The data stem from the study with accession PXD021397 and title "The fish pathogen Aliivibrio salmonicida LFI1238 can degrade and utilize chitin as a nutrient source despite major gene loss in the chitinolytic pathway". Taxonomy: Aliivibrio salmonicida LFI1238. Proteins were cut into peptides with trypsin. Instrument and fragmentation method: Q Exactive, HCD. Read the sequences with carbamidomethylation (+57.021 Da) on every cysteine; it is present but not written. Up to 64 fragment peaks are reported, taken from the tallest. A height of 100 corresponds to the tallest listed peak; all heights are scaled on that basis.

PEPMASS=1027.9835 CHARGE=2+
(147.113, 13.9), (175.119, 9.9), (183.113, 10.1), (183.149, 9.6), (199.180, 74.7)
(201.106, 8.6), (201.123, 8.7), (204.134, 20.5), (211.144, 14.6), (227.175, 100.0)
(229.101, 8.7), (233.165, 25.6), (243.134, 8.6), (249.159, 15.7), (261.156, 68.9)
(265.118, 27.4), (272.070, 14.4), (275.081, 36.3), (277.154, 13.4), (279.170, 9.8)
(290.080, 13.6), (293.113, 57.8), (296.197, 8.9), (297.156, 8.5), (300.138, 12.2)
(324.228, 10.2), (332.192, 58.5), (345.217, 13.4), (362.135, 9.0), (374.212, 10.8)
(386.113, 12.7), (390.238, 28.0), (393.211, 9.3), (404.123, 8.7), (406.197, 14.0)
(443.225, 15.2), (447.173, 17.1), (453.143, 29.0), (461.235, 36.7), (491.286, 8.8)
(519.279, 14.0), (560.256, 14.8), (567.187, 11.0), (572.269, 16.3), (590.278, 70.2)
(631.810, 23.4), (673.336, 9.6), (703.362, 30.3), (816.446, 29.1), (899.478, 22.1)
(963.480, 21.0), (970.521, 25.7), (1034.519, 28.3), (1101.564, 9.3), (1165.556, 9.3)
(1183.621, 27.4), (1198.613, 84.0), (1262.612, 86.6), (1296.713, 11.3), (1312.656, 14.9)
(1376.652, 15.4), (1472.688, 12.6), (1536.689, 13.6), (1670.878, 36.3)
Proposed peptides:
- LLYECNPMAM(+15.99)LIEEAGGK, secure
Calculated mass: 2053.9523 Da
Precursor mass error: +0.1 ppm
Share of listed intensity explained: 85%
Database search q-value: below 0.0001
From protein: Fructose-1,6-bisphosphatase class 1 (fbp, B6EPV3)
Taxon: Aliivibrio salmonicida
Measured neutral mass: 2053.952 Da
Ions assigned: b2 227.175, y12 1262.612, y12-CH4SO 1198.613, a2 199.180, y6 590.278, y3 261.156, y4 332.192, internal-YE 293.113, y5 461.235, internal-CN 275.081, y7 703.362, y8 816.446, internal-YEC 453.143, y10 1034.519, b3 390.238, internal-YE-CO 265.118, y10-CH4SO 970.521, y12^2+ 631.810, y9-CH4SO 899.478, y9 963.480, y2 204.134, internal-PMAM(+15.99) 447.173, y6-H2O 572.269, internal-LY-CO 249.159, y13 1376.652, y5-H2O 443.225, y13-CH4SO 1312.656, internal-PMAM(+15.99)L 560.256, internal-EC-H2O 272.070, internal-LYE 406.197, b4 519.279, y1 147.113, y14 1536.689, internal-EC 290.080, internal-LY 277.154, internal-ECN-H2O 386.113, y14-CH4SO 1472.688, internal-PMA 300.138, internal-YECN 567.187, internal-M(+15.99)LI 374.212, internal-PMAM(+15.99)LI 673.336, y11 1165.556, y11-CH4SO 1101.564, a4 491.286, internal-PM 229.101, internal-ECN 404.123, internal-IE 243.134, internal-PM-CO 201.106